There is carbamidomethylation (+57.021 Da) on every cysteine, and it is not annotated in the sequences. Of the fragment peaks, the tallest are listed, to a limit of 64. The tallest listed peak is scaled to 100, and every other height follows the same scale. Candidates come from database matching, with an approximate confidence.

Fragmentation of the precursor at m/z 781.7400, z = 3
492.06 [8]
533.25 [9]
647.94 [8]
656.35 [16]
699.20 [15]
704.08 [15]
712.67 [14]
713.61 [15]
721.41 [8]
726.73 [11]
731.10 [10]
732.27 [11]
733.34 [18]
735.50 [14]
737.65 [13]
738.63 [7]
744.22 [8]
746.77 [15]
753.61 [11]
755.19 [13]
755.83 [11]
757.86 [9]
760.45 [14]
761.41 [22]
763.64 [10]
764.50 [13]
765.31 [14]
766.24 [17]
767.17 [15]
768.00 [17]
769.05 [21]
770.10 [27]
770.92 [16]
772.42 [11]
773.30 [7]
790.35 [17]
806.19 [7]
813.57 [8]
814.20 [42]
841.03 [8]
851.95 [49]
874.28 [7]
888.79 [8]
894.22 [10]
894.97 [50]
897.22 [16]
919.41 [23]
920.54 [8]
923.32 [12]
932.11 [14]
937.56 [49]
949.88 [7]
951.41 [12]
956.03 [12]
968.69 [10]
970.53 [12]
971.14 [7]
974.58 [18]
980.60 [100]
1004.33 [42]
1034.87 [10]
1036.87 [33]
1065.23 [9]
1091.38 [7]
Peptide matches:
  [+43.0058]-AKIKLEQQVDDLEGSLEQEK (confidence 50%)
  AKIK[+43.0058]LEQQVDDLEGSLEQEK (confidence 15%)
  AK[+43.0058]IKLEQQVDDLEGSLEQEK (confidence 10%)
Observed mass: 2342.198 Da
Peak assignments under the best match: 919.41 y8; 733.34 y6; 790.35 y7; 656.35 b11^2; 970.53 b17^2; 533.25 y4; 492.06 b8^2; 920.54 y8 iso1; 806.19 b14^2; 874.28 y15^2

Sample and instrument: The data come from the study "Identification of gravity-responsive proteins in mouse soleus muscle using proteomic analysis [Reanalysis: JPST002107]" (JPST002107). Sample: Mus musculus. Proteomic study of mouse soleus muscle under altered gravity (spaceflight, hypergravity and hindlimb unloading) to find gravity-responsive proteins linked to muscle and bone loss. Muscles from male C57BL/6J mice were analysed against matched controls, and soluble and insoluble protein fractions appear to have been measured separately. Conditions of this sample: strain: C57BL/6J; material: soleus muscle; treatment: hindlimb unloading. Proteolytic enzyme: trypsin. Mass spectrometer: LTQ Orbitrap Elite. Expect fragment mass errors of up to 0.5 m/z.